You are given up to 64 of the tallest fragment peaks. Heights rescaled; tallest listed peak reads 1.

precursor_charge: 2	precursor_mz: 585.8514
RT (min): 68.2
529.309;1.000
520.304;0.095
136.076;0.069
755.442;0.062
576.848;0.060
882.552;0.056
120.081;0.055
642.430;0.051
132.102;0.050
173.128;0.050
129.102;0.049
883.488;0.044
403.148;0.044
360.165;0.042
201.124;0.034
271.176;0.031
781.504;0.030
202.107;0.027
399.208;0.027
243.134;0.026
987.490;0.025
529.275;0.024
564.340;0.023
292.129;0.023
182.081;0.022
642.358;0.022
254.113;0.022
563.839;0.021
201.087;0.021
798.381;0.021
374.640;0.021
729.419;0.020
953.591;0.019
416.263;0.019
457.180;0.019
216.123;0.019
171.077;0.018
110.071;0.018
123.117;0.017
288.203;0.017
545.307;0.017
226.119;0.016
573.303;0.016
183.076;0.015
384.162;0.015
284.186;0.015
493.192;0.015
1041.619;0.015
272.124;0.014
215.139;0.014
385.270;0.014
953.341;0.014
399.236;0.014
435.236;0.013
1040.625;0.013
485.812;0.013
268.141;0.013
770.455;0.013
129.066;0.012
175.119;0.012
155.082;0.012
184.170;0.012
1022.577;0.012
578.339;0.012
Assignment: [Acetyl]-ASATRLIQRL
Est. probability: 0.99
Modified residues: acetylation on the N-terminus | Elemental formula: C50H91N17O15 | Calculated monoisotopic mass: 1169.6881 Da | Precursor error: +0.2 ppm | Intensity explained: 26% | Bond coverage: 7 of 9 | From protein: NADH dehydrogenase [ubiquinone] 1 alpha subcomplex subunit 7 (NDUFA7, O95182) | Position in protein: 2-11 | Observed mass: 1169.688 Da | Residues the ladder does not order: A1-S2, T4-R5
Fragment matches:
y1+: 132.102
b2-H2O+: 183.076
b2+: 201.087
b3-H2O+: 254.113
y2-NH3+: 271.176
b3+: 272.124
y2+: 288.203
y3-NH3+: 399.236
y3+: 416.263
y8++: 485.812
b9++: 520.304
b5+: 529.275
precursor-H2O++: 576.848
b6+: 642.358
y5+: 642.430
b7+: 755.442
y6-NH3+: 781.504
y7-NH3+: 882.552
y8-NH3+: 953.591
b9-NH3+: 1022.577
y9-NH3+: 1040.625
y9-NH3+ iso1: 1041.619

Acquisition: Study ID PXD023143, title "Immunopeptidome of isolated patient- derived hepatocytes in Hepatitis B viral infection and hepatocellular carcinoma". Material from Homo sapiens was analysed. The sample: extract: HLA-I bound peptides (immunoprecipitation). Protease: none. Data were collected with HCD fragmentation on Orbitrap Fusion Lumos.